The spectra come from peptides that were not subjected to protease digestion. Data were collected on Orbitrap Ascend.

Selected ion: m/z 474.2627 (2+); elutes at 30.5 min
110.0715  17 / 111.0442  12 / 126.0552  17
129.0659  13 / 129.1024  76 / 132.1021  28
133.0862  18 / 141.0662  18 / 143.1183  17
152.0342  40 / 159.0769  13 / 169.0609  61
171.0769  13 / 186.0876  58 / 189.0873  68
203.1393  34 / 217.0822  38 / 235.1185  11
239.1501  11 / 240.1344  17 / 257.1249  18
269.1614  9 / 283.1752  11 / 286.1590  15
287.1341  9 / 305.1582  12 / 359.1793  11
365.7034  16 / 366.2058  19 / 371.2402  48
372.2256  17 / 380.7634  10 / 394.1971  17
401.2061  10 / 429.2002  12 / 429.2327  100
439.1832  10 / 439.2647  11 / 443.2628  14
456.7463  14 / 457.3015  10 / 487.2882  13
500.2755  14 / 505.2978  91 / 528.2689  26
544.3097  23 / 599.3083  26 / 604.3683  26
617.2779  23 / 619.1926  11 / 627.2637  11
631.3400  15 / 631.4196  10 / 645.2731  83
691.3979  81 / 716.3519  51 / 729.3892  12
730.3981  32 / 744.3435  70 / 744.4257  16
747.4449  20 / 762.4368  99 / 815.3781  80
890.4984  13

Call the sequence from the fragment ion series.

At charge 2+, a precursor m/z of 474.2627 gives a neutral mass of 946.511 Da.

From a start of water plus a proton (19.018), the y ions read from the C-terminal end:
y1 132.1021: +113.0843 = L/I
y? 505.2978: +373.1957 = a stretch that the mass alone does not identify
y? 604.3683: +99.0705 = V
y? 691.3979: +87.0296 = S
y? 762.4368: +71.0389 = A
y? 890.4984: +128.0616 = Q
The gap from the last y ion to the whole peptide (MH+) is 57.02, which corresponds to G

b series, reading in from the N-terminus, initial value a proton (1.007):
b2 186.0876: +185.0803 = possibly A + N, or G + Q (order not shown)
b3 257.1249: +71.0373 = A
b? 729.3892: +472.2643 = a stretch that the mass alone does not identify
Final b -> MH+ less water: 200.12 = possibly L/I + S, or T + V (order not shown)

Joining the ladders at b 729.3892 and y 505.2978: 286.16 = a stretch that the mass alone does not identify
Joining the ladders at b 729.3892 and y 132.1021: 87.03 = S

Together the steps give GQASV{286.16}SL, with each open stretch written as its mass. L = Leu or Ile.

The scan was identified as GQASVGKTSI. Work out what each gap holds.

GKT weighs 286.164, for the gap of 286.16.
Calculated mass 946.508 Da; observed 946.511 Da.

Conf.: 99%
Marked peaks: 132.10: y_1, 169.06: b_2-NH3, 186.09: b_2, 257.12: b_3, 287.13: internal QAS, 372.23: internal SVGK, 487.29: y_5-H2O, 505.30: y_5, 604.37: y_6, 691.40: y_7, 729.39: b_8, 744.43: y_8-H2O, 762.44: y_8, 890.50: y_9
Probable second peptide in the scan: SEGPHHVAL (2+), giving 203.14: y_2, 217.08: b_2, 439.26: y_4, 645.27: b_6, 730.40: y_7, 744.34: b_7, 815.38: b_8